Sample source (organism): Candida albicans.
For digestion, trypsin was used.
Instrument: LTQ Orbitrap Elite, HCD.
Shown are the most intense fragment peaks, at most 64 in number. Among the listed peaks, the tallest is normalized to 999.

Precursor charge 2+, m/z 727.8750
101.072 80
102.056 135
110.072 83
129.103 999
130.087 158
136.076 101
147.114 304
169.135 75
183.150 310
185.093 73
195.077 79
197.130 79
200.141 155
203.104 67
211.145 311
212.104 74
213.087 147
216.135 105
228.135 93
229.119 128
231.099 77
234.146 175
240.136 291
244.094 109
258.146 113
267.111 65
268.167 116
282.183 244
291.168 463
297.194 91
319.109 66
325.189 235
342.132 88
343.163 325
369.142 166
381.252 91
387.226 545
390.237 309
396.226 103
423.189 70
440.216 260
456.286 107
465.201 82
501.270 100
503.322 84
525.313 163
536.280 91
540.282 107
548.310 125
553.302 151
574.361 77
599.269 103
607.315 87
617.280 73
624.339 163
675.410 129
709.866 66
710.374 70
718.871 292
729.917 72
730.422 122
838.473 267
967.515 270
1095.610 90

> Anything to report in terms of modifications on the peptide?
Modifications to report: none.

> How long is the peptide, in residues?
It has 13 residues.

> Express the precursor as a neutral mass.
Subtract 1.00728 from the m/z and multiply the result by 2: 1453.735 Da.

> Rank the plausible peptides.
{"ETEKEYTAIVGSK": 0.99}

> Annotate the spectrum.
a1 = 102.056; y1-H2O = 129.103; y1-NH3 = 130.087; imm(Y) = 136.076; y1 = 147.114; a2 = 203.104; b2-H2O = 213.087; y2-H2O = 216.135; b2 = 231.099; y2 = 234.146; y3 = 291.168; b3-H2O = 342.132; y4 = 390.237; internal-EYTA = 465.201; y5 = 503.322; y10²⁺ = 548.310; y6 = 574.361; b5-H2O = 599.269; b5 = 617.280; y7 = 675.410; prec-H2O²⁺ = 718.871; y8 = 838.473; y9 = 967.515; y10 = 1095.610

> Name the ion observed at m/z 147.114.
At m/z 147.114: y1, corresponding to the last residue (K), charge 1+.